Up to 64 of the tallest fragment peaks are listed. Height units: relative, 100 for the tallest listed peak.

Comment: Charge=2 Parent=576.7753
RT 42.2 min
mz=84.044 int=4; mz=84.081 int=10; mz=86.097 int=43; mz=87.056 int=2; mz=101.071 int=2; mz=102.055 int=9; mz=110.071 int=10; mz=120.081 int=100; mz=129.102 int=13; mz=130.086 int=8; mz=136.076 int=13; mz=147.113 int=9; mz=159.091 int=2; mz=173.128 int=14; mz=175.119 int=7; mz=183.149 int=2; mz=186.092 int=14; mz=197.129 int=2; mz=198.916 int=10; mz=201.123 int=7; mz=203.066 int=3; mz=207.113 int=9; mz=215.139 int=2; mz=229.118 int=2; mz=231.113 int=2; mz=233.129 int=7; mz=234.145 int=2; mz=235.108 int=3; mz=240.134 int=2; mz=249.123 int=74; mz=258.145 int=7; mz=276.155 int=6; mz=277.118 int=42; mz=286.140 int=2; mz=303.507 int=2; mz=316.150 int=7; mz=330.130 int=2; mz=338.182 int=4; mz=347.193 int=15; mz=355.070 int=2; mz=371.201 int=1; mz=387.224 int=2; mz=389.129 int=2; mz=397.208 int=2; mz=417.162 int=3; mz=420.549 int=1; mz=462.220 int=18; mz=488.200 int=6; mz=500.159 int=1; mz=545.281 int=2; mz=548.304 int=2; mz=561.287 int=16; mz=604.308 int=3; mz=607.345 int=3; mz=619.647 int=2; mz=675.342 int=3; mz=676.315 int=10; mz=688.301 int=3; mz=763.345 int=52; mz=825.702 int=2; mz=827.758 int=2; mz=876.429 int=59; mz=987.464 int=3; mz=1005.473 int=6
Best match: FEISDVDAEK (near certain)
Mods: none
Elemental formula: C50H77N11O20
From protein: Acyl carrier protein (G4VSN6)
Position in protein: 109-118
Order taken from the database: none
Interpreted peaks: 120.081 (F immonium), 249.123 (a2), 876.429 (y8), 763.345 (y7), 86.097 (L/I immonium), 277.118 (b2), 462.220 (y4), 561.287 (y5), 347.193 (y3), 173.128 (int. IS-CO), 129.102 (y1-H2O), 676.315 (y6), 84.081 (K-NH3 immonium), 147.113 (y1), 102.055 (E immonium), 130.086 (y1-NH3), 258.145 (y2-H2O), 316.150 (int. ISD), 201.123 (int. IS), 276.155 (y2), 1005.473 (y9), 84.044 (E-H2O immonium), 417.162 (int. SDVD), 203.066 (int. SD), 987.464 (y9-H2O), 330.130 (int. DVD), 286.140 (int. VDA)

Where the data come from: The material is from Schistosoma mansoni. Conditions of this sample: material: esophageal fragment; time: adult, 45 days after mouse infection. Enzyme: trypsin.